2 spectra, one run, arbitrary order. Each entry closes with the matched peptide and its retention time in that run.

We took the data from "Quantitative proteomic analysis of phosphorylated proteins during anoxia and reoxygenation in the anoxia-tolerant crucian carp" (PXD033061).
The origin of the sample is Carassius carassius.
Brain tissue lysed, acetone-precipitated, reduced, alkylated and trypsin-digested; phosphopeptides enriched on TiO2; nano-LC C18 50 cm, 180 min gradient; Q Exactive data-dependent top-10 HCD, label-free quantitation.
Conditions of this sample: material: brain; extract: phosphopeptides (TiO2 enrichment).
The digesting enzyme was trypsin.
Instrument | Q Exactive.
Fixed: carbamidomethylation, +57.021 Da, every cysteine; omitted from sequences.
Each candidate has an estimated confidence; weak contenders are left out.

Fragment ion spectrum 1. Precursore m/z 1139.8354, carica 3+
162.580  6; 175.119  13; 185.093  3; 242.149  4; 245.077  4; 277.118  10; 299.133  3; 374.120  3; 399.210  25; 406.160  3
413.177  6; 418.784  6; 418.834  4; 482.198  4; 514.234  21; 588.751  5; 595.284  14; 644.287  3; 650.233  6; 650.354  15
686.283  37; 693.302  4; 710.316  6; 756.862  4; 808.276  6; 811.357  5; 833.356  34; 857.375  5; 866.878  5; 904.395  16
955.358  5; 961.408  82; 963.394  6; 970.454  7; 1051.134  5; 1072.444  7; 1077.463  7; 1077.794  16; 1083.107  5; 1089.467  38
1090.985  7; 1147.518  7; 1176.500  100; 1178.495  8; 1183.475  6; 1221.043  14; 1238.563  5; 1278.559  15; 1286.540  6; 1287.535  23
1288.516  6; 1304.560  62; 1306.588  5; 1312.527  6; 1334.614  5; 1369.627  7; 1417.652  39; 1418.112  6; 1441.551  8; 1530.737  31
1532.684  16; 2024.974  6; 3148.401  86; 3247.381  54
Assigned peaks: 175.119: y1 +R | 399.210: y3 +SH | 514.234: y4 +D | 686.283: y6 +GD | 833.356: y7 +F | 904.395: y8 +A | 961.408: y9 +G | 1089.467: y10 +Q | 1176.500: y11 +S | 588.751: y11^2 | 1304.560: y12 +Q | 1417.652: y13 +L | 1530.737: y14 +L | 1334.614: y23^2 | 1418.112: y24^2 +S[Phospho] | 3247.381: y28 | 1238.563: b11 | 1072.444: y10-NH3 | 1286.540: y12-H2O | 1287.535: y12-NH3 | 756.862: y14-H2O^2 | 185.093: internal-PS | 242.149: internal-LQ | 245.077: internal-DE | 277.118: internal-EF | 299.133: internal-PSN | 374.120: internal-DEE | 406.160: internal-EEF | 413.177: internal-PSNN
Suggested sequence: GLPSNNS[Phospho]LDFLDEEFELLQSQGAFGDDSHR, probability 0.90 or GLPS[Phospho]NNSLDFLDEEFELLQSQGAFGDDSHR, probability 0.05
RT (min): 165.9

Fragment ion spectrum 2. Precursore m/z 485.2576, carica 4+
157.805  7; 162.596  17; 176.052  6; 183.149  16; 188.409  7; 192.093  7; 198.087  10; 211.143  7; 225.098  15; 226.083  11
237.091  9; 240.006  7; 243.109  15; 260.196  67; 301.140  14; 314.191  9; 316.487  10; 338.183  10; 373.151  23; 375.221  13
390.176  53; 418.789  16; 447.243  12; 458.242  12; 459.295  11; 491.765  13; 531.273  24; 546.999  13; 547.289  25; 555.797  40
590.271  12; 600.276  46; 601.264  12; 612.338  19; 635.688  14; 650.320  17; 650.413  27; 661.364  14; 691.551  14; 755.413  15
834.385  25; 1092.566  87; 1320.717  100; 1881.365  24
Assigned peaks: 260.196: y2 +LK | 375.221: y3 +D | 755.413: y6 +HDK | 491.765: y8^2 +NL | 555.797: y9^2 +Q | 612.338: y10^2 +L | 1320.717: y11 +P | 243.109: b2 +QN | 390.176: b3 +F | 1092.566: y9-H2O | 547.289: y9-NH3^2 | 225.098: b2-H2O | 226.083: b2-NH3 | 373.151: b3-NH3 | 600.276: b5-H2O | 601.264: b5-NH3 | 183.149: internal-PL-CO | 211.143: internal-PL
Suggested sequence: QNFIDPLQNLHDKDLK, probability 0.99
RT (min): 79.0